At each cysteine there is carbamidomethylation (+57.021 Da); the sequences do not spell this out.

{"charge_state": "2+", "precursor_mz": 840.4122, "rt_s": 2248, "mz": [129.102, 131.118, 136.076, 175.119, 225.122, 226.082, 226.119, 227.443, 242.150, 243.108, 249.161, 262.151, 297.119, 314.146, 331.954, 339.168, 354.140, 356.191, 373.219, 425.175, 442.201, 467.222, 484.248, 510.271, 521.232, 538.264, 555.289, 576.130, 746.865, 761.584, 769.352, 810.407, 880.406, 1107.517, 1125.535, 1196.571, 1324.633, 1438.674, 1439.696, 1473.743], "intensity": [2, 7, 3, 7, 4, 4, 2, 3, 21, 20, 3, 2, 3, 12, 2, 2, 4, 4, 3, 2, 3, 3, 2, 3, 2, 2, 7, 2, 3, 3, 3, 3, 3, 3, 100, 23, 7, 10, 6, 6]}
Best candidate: LQNQAPSMSYAQVSR
Confidence: confident
Mods: none; Calculated mass: 1678.8097 Da; Precursor mass error: +0.1 ppm; Bonds covered: 7 of 14; Source protein: ABC1 domain protein (MXAN_0725, Q1DED0)
Fragment ions: 136.076 imm Y, 175.119 y1, 225.122 b2-NH3, 242.150 b2, 243.108 QN internal, 262.151 y2, 314.146 NQA internal, 339.168 b3-NH3, 356.191 b3, 442.201 QNQA internal, 467.222 b4-NH3, 484.248 b4, 538.264 b5-NH3, 555.289 b5, 810.407 y7, 1107.517 y10-H2O, 1125.535 y10, 1196.571 y11, 1324.633 y12, 1438.674 y13

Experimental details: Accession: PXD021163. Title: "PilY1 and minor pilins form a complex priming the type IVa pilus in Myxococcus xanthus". The sample originates from Myxococcus xanthus DK 1622. Recorded for this sample: strain: DK1622 derivative. Protease used: trypsin. Acquired on Q Exactive.